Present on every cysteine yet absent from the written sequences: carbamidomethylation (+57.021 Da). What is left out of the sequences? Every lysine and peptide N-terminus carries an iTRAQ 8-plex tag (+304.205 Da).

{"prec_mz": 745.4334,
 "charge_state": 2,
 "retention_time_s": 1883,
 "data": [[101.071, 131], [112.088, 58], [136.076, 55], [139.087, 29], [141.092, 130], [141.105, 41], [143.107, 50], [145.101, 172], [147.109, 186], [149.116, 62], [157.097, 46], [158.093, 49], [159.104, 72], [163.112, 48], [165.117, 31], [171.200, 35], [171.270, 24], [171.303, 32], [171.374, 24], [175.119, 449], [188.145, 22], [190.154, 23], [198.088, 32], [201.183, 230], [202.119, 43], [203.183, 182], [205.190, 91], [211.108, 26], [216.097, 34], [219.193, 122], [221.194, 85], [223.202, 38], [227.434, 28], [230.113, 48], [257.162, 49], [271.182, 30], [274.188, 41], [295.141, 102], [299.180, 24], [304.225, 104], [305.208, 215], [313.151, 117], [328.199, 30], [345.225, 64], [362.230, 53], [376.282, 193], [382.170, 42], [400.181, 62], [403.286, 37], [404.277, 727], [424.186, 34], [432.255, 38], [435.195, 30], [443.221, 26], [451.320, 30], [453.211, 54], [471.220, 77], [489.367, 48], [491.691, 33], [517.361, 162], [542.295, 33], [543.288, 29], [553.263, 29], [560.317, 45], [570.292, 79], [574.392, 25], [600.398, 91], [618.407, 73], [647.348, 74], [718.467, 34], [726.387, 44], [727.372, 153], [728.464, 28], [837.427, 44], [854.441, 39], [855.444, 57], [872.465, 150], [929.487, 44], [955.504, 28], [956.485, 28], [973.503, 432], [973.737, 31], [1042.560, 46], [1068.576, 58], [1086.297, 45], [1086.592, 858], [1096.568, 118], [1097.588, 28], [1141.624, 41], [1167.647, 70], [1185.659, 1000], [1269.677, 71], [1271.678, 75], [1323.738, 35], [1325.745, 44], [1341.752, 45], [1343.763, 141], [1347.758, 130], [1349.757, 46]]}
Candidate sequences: {"VLTQPSQSAVR": "99%"}
Mods: only the fixed ones
Molecular formula: C57[13C]7H112N19[15N]O20
Theoretical neutral mass: 1488.8567 Da
Error: -3.0 ppm
Cleavages seen: 9 of 10
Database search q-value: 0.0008
Taxon: Capra hircus
Measured neutral mass: 1488.852 Da
Peak identities: immonium Q (101.071) | immonium R-NH3 (112.088) | y1-NH3 (158.093) | y1 (175.119) | int(SQ-H2O) (198.088) | int(TQ-CO) (202.119) | int(SQ) (216.097) | int(TQ) (230.113) | y2-NH3 (257.162) | y2 (274.188) | int(QPS-H2O) (295.141) | int(QPS) (313.151) | y3-NH3 (328.199) | y3 (345.225) | a1 (376.282) | int(PSQS) (400.181) | b1 (404.277) | y4 (432.255) | int(PSQSA) (471.220) | a2 (489.367) | b2 (517.361) | y5-H2O (542.295) | y5-NH3 (543.288) | y5 (560.317) | int(PSQSAV) (570.292) | b3-H2O (600.398) | b3 (618.407) | y6 (647.348) | y7-H2O (726.387) | y7-NH3 (727.372) | b4-H2O (728.464) | y8-H2O (854.441) | y8-NH3 (855.444) | y8 (872.465) | y9-H2O (955.504) | y9-NH3 (956.485) | y9 (973.503) | y10-H2O (1068.576) | y10 (1086.592)

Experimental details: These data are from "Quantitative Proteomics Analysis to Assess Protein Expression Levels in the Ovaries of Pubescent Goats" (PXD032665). Species sampled: Capra hircus. Sample details: strain: Anhui white goat; material: ovary; itraq mix: prepubertal and pubertal ovaries. The enzyme used for digestion was trypsin. Source instrument: Q Exactive HF.